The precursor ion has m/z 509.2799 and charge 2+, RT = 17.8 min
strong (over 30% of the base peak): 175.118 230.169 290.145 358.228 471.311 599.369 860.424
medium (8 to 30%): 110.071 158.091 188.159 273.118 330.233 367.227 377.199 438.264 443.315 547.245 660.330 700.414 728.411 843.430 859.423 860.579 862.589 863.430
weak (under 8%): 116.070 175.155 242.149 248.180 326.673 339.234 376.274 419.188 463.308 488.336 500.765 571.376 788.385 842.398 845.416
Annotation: 175.118: y1 +R, 290.145: y2 +D, 419.188: y3 +E, 547.245: y5 +AG, 660.330: y6 +L, 358.228: b1 +(tmt)-Q, 471.311: b2 +L, 599.369: b4 +AG, 728.411: b5 +E, 843.430: b6 +D, 158.091: y1-NH3, 273.118: y2-NH3, 330.233: a1, 443.315: a2, 571.376: a4, 700.414: a5, 500.765: precursor-NH3²⁺, 242.149: LAG internal, 230.169: intact tag
Putative IDs:
* (tmt)-QLAGEDR (0.95)
Modifications: a TMT 6/10/11-plex tag on the N-terminus; Calculated mass: 1016.5454 Da; Precursor error: -0.1 ppm; From protein: Myelin transcription factor 1-like protein (Myt1l, P97500); Stretches of unproven order: A3-G4

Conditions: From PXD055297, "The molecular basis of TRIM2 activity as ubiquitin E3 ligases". The study covers Homo sapiens and Mus musculus. Sample details: method: TMT isobaric labelling, high pH reversed-phase fractionation, nanoLC-MS/MS DDA; fraction: fraction 3. Enzyme: trypsin. The fragmentation method was HCD.